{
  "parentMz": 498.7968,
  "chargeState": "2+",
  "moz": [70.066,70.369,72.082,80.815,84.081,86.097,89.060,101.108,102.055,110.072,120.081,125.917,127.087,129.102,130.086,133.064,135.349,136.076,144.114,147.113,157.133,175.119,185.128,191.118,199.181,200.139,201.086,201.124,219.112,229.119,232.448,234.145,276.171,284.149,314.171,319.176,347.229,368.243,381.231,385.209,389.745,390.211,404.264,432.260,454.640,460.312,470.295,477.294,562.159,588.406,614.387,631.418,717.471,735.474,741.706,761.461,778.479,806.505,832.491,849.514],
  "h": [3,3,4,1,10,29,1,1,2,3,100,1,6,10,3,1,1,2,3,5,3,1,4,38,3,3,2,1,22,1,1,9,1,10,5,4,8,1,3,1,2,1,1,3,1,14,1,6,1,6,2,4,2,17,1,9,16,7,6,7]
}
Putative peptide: FAFK(+43.01)ILSK (0.90)
PTMs: carbamylation on K4
Calculated mass: 995.5804 Da
Error: -1.4 ppm
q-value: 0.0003
Neutral mass: 995.579 Da
Peak annotations:
mz,ion
84.081,imm(K-NH3)
86.097,imm(L/I)
101.108,imm(K)
120.081,imm(F)
129.102,y1-H2O
130.086,y1-NH3
147.113,y1
191.118,a2
201.124,internal-LS
219.112,b2
234.145,y2
319.176,internal-FK(+43.01)
347.229,y3
381.231,y6-NH3²⁺
389.745,y6²⁺
390.211,internal-AFK(+43.01)
432.260,internal-FK(+43.01)I
460.312,y4
614.387,y5-NH3
631.418,y5
761.461,y6-NH3
778.479,y6
832.491,y7-NH3
849.514,y7

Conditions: Organism: Pseudomonas aeruginosa BWHPSA046. Sample details: strain: PAO1; material: total cell lysate; extract: streptavidin enrichment of desthiobiotin-clicked proteins. The digesting enzyme was trypsin. These spectra were measured on Q Exactive Plus. Note that fragments of known charge are reported as if singly charged.